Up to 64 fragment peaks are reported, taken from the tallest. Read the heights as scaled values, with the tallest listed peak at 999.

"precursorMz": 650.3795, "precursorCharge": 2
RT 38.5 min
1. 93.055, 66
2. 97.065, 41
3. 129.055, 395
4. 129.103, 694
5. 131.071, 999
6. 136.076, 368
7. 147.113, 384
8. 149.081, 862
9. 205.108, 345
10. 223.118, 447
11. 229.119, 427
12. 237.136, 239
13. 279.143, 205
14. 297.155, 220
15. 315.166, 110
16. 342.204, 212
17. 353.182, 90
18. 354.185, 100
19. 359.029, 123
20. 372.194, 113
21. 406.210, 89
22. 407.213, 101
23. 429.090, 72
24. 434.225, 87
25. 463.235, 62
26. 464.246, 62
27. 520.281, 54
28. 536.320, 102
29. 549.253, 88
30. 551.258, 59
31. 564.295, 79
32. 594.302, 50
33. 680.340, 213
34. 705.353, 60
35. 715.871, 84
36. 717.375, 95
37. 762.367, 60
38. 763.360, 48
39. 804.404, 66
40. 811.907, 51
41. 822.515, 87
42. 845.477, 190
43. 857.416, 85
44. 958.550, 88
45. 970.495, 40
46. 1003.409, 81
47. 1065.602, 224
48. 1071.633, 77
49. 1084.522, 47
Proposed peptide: VELIKEEQALK
Assignment confidence: confident, 99%
Monoisotopic mass: 1298.7446 Da | Mass error: -0.1 ppm | Cleavages seen: 5 of 10 | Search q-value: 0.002 | Protein's organism: Plasmodium falciparum | Measured neutral mass: 1298.744 Da
What each peak is:
129.103	y1-18
147.113	y1
229.119	b2
342.204	b3
536.320	y9(2+)
717.375	y6
845.477	y7
958.550	y8
1071.633	y9

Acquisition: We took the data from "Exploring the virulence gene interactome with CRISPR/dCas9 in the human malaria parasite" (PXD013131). Derived from Plasmodium falciparum 3D7. Experimental condition: strain: 3D7. enzyme=trypsin. Instrument: Q Exactive HF-X, HCD.